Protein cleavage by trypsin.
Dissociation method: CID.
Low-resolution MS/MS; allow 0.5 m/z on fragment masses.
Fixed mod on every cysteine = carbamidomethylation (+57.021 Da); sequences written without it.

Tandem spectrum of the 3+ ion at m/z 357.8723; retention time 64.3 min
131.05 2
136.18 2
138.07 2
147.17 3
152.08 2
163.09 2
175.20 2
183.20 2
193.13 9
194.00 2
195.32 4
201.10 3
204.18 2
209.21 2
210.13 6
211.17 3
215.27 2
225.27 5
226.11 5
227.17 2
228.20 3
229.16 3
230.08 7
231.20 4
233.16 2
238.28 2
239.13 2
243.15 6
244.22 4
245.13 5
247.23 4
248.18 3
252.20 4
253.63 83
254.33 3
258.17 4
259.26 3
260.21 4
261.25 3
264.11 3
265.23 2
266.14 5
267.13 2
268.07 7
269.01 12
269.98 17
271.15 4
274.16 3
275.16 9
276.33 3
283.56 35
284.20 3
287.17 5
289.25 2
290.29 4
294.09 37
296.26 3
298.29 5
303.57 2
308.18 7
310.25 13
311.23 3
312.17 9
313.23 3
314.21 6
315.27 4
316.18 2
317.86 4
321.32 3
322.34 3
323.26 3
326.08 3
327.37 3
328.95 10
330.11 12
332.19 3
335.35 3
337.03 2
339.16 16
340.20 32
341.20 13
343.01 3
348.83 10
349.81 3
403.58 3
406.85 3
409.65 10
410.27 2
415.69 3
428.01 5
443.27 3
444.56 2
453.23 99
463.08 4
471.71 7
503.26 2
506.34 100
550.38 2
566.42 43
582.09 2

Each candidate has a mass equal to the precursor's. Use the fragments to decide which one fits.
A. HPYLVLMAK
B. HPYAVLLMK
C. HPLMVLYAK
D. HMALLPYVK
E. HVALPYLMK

Candidate D. The b and y ions that match come to 6 for A, 5 for B, 5 for C, 13 for D and 7 for E.

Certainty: secure
Annotation: y1 at 147.17, y4 at 506.34, y4^2+ at 253.63, y5^2+ at 310.25, b2 at 269.01, b3 at 340.20, b4 at 453.23, b5 at 566.42, b5^2+ at 283.56, a3 at 312.17